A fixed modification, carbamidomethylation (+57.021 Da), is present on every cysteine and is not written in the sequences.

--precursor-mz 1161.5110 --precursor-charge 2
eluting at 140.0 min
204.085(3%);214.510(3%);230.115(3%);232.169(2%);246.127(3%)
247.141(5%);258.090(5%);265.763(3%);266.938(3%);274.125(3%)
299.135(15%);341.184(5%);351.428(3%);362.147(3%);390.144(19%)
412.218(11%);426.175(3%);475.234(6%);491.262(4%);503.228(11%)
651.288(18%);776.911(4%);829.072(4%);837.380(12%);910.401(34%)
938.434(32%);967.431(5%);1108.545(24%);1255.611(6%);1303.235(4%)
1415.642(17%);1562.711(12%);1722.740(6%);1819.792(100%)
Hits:
- SAACLPCFCFGITSVCQSTR (0.99)
Mods: only the fixed ones
Molecular formula: C96H152N28O31S4
Calculated monoisotopic mass: 2321.0061 Da
Error: +0.6 ppm
Intensity explained: 77%
Bonds covered: 11 of 19
Source protein: Basement membrane-specific heparan sulfate proteoglycan core protein (HSPG2, P98160)
Protein positions: 515-534
Ion assignments:
491.262,y4
651.288,y5
938.434,y8
1108.545,y10
1255.611,y11
1415.642,y12
1562.711,y13
1722.740,y14
1819.792,y15
910.401,y15^2
230.115,b3
390.144,b4
503.228,b5
362.147,a4
475.234,a5
258.090,internal-PC

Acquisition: The sample material stems from Homo sapiens. Sample details: strain: OVCAR433; material: exosomes from cell culture; health: epithelial ovarian cancer; method: Q Exactive LC-MS/MS. The spectra were recorded with HCD fragmentation.